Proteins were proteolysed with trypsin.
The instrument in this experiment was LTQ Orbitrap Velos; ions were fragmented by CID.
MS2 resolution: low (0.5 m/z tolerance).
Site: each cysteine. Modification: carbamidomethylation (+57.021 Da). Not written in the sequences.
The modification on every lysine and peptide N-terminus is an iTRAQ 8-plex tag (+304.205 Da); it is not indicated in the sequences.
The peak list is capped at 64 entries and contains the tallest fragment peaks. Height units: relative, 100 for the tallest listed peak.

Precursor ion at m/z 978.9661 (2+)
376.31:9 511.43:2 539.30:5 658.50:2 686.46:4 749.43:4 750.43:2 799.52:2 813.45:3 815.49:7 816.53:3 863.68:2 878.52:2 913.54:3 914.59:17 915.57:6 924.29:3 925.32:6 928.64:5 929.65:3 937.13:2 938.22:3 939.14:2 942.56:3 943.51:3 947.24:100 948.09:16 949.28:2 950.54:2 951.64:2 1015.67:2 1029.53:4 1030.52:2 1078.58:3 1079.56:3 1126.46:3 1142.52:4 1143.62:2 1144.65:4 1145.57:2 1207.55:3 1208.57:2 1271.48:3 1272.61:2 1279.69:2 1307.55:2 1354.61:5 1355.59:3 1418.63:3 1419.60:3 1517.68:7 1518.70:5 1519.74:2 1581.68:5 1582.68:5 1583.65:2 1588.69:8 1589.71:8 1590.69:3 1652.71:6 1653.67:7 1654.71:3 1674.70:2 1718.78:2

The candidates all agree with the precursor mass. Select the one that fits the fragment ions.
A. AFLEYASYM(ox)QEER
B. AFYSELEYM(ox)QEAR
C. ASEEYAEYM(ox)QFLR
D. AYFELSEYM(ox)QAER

Option D, AYFELSEYM(ox)QAER. Tally of matched b and y ions: 5 for A, 10 for B, 2 for C and 17 for D.

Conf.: 0.99
Fragment assignments:
m/z 813.45: y6
m/z 942.56: y7
m/z 1029.53: y8
m/z 1142.52: y9
m/z 1271.48: y10
m/z 1418.63: y11
m/z 1581.68: y12
m/z 376.31: b1
m/z 539.30: b2
m/z 686.46: b3
m/z 815.49: b4
m/z 928.64: b5
m/z 1015.67: b6
m/z 1144.65: b7
m/z 1307.55: b8
m/z 1653.67: b11
m/z 925.32: y7-NH3
m/z 511.43: a2
m/z 658.50: a3
m/z 816.53: b4+i
m/z 929.65: b5+i
m/z 1030.52: y8+i
m/z 1143.62: y9+i
m/z 1145.57: b7+i
m/z 1272.61: y10+i
m/z 1419.60: y11+i
m/z 1654.71: b11+i